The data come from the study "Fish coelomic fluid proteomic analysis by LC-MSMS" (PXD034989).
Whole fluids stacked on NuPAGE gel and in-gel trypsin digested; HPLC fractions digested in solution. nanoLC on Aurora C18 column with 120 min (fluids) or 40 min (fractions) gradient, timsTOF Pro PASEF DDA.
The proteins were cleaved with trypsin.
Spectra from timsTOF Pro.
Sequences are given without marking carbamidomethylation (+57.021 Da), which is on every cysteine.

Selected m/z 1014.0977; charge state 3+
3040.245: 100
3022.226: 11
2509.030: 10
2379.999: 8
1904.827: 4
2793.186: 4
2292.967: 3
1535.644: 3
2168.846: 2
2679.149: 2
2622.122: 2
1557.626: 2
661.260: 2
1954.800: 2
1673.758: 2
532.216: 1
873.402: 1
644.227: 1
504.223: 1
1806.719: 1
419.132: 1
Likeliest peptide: SCNGLESCEVCATHTVFTDPCFGTYK (0.90)
Modified residues: only the fixed ones
Calculated mass: 3039.2507 Da
Share of listed intensity explained: 88%
Cleavages seen: 9 of 25
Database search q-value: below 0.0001
Precursor neutral mass: 3039.271 Da
Order not fixed by the main ion series: S1-C2, C8-V10, C11-A12, T13-D19, P20-K26
Peak identities:
y14 1673.758
y16 1904.827
y19 2292.967
y20 2379.999
y21 2509.030
y22 2622.122
y23 2679.149
y24 2793.186
b4 419.132
b5 532.216
b6 661.260
b19 2168.846
b6-NH3 644.227
a5 504.223
precursor 3040.245